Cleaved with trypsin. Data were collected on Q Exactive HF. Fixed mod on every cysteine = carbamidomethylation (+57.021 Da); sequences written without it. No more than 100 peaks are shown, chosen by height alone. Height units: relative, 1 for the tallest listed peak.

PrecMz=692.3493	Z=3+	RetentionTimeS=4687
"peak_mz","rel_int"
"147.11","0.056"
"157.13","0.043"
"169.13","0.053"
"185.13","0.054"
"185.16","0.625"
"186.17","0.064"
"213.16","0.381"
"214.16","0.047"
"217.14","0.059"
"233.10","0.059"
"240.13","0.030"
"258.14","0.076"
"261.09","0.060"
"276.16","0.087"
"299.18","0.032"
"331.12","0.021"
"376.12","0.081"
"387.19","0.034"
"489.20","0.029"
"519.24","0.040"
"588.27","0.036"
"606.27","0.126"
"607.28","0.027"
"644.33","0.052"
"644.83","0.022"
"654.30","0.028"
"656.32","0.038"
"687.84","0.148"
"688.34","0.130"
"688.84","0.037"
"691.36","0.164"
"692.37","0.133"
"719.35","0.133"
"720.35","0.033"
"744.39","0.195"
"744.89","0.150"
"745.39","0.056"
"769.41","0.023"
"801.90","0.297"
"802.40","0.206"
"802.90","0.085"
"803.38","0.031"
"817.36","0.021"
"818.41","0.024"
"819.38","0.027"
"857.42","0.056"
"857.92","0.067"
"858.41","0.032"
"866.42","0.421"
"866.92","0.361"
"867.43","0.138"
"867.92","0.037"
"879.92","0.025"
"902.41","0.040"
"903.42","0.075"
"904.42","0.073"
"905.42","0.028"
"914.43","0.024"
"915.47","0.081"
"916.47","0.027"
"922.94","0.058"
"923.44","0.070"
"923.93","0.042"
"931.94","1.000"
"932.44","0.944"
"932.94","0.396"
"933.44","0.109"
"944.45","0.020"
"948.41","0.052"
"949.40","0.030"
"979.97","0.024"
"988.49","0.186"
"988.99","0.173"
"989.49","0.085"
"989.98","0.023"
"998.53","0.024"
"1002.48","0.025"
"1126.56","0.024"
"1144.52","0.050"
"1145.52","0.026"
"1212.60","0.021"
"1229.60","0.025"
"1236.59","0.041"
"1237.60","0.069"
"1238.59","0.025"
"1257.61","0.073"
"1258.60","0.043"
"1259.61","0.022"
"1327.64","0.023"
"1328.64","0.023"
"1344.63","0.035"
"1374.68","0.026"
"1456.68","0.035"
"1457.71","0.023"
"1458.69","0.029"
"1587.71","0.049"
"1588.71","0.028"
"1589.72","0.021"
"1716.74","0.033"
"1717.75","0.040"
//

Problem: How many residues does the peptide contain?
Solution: Number of residues: 18.

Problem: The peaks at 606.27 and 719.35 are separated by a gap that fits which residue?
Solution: A difference of 113.08 is observed; it matches leucine or isoleucine (L/I), residue mass 113.08.

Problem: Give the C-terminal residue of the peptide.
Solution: The residue is lysine (K).

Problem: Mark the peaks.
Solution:
147.11  y1 +K
276.16  y2 +E
519.24  y4 +NE
606.27  y5 +S
719.35  y6 +L
915.47  y8 +PV
644.33  y11^2+ +SRE
1374.68  y12 +S
687.84  y12^2+
744.39  y13^2+ +I
801.90  y14^2+ +D
866.42  y15^2+ +E
931.94  y16^2+ +M
988.49  y17^2+ +L
213.16  b2 +VL
588.27  b5 +MED
1257.61  b11
258.14  y2-H2O
387.19  y3-H2O
857.92  y15-NH3^2+
922.94  y16-H2O^2+
979.97  y17-NH3^2+
185.16  a2
261.09  internal ME
331.12  internal SNE
376.12  internal MED
489.20  internal LMED
186.17  a2 M+1
214.16  b2 M+1
607.28  y5 M+1
644.83  y11^2+ M+1
688.34  y12^2+ M+1
688.84  y12^2+ M+2
720.35  y6 M+1
744.89  y13^2+ M+1
745.39  y13^2+ M+2
802.40  y14^2+ M+1
802.90  y14^2+ M+2
858.41  y15-NH3^2+ M+1
866.92  y15^2+ M+1
867.43  y15^2+ M+2
867.92  y15^2+ M+3
916.47  y8 M+1
923.44  y16-H2O^2+ M+1
932.44  y16^2+ M+1
932.94  y16^2+ M+2
933.44  y16^2+ M+3
988.99  y17^2+ M+1
989.49  y17^2+ M+2

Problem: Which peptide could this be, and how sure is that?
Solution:
1. VLMEDISSREPVLSNEEK, 99%

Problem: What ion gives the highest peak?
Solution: m/z 931.94, ion y16^2+, the last 16 residues (MEDISSREPVLSNEEK), charge 2+.

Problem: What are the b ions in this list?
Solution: b2, b5 and b11.

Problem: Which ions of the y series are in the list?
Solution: y1, y2, y4, y5, y6, y8, y11, y12, y13, y14, y15, y16 and y17.